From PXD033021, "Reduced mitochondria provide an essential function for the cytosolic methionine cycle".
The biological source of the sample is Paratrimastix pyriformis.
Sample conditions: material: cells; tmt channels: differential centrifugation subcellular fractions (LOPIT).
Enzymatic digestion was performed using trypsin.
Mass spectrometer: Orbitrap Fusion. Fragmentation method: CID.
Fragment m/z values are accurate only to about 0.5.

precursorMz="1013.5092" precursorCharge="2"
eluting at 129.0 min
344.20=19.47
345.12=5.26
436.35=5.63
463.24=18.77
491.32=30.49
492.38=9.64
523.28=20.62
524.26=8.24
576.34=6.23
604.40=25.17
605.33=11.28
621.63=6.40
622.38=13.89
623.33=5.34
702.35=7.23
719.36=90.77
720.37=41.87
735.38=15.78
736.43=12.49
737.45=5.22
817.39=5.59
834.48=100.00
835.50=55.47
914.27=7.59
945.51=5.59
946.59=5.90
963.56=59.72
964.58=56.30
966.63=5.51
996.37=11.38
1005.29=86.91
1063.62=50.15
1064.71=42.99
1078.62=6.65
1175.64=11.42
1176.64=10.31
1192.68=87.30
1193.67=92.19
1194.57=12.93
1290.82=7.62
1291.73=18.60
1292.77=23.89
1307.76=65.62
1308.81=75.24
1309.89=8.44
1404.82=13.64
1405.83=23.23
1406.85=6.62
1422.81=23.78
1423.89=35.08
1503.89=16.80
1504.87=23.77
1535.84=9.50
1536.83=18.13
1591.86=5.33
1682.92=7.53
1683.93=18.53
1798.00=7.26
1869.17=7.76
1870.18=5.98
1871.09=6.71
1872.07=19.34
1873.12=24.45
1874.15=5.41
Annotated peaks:
b(1): 344.20
y(4): 436.35
a(2): 463.24
b(2): 491.32
b(2) isotope: 492.38
y(5): 523.28
y(5) isotope: 524.26
a(3): 576.34
b(3): 604.40
y(6): 622.38
y(6) isotope: 623.33
b(4)-NH3: 702.35
b(4): 719.36
b(4) isotope: 720.37
y(7): 735.38
b(5)-NH3: 817.39
y(8) or b(5): 834.48
y(9)-H2O: 945.51
y(9)-NH3: 946.59
y(9): 963.56
b(7): 1063.62
b(7) isotope: 1064.71
y(10): 1078.62
y(11)-NH3 or b(8)-NH3: 1175.64
y(11): 1192.68
b(9): 1291.73
y(12): 1307.76
b(10): 1404.82
y(13): 1422.81
b(11): 1503.89
y(14): 1535.84
y(15): 1682.92
Shortlist:
- (tmt)-NFIDDNDEVLVSGFGR: 0.99
Modifications: a TMT 6/10/11-plex tag on the N-terminus
Chemical formula: C86[13C]4H137N22[15N]O30
Theoretical neutral mass: 2025.0006 Da
Share of listed intensity explained: 55%
Cleavages seen: 11 of 15
Source protein: 40S ribosomal protein S23 (PAPYR_5331, A0ABQ8UK59)
Precursor neutral mass: 2025.004 Da